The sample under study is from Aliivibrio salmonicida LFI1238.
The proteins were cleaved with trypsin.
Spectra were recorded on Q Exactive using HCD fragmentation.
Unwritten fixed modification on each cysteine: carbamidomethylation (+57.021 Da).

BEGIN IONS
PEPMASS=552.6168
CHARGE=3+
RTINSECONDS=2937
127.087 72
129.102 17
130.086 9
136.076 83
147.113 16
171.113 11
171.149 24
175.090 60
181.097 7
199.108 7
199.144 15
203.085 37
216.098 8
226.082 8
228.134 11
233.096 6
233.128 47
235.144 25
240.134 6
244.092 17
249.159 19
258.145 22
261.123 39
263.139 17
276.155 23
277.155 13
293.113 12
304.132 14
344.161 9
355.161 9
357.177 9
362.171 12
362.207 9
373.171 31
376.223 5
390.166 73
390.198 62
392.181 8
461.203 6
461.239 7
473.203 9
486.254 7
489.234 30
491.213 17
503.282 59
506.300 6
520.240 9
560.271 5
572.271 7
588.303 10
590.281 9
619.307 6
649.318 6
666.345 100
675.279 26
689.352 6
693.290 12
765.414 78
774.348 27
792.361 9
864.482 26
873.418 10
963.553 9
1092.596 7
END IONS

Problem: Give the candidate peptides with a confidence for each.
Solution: {"AMTPYEVVVYLNEK": "confident, 99%"}

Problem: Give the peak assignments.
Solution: y1-H2O (129.102) | y1-NH3 (130.086) | imm. Y (136.076) | y1 (147.113) | internal-TP-CO (171.113) | internal-VV-CO (171.149) | a2 (175.090) | internal-TP-H2O (181.097) | internal-TP (199.108) | internal-VV (199.144) | b2 (203.085) | internal-NE-CO (216.098) | internal-NE-H2O (226.082) | internal-LN (228.134) | internal-MT (233.096) | internal-PY-CO (233.128) | internal-VY-CO (235.144) | internal-NE (244.092) | internal-YL-CO (249.159) | y2-H2O (258.145) | internal-PY (261.123) | internal-VY (263.139) | y2 (276.155) | internal-YL (277.155) | internal-YE (293.113) | b3 (304.132) | internal-TPY-H2O (344.161) | internal-LNE (357.177) | internal-TPY (362.171) | internal-VVY (362.207) | y3-NH3 (373.171) | internal-VYL (376.223) | internal-PYE (390.166) | y3 (390.198) | internal-YEV (392.181) | y4-NH3 (486.254) | internal-PYEV (489.234) | internal-TPYE (491.213) | y4 (503.282) | internal-YLNE (520.240) | internal-PYEVV (588.303) | y5-NH3 (649.318) | y5 (666.345) | b6-H2O (675.279) | b6 (693.290) | y6 (765.414) | b7-H2O (774.348) | b7 (792.361) | y7 (864.482) | b8-H2O (873.418) | y8 (963.553) | y9 (1092.596)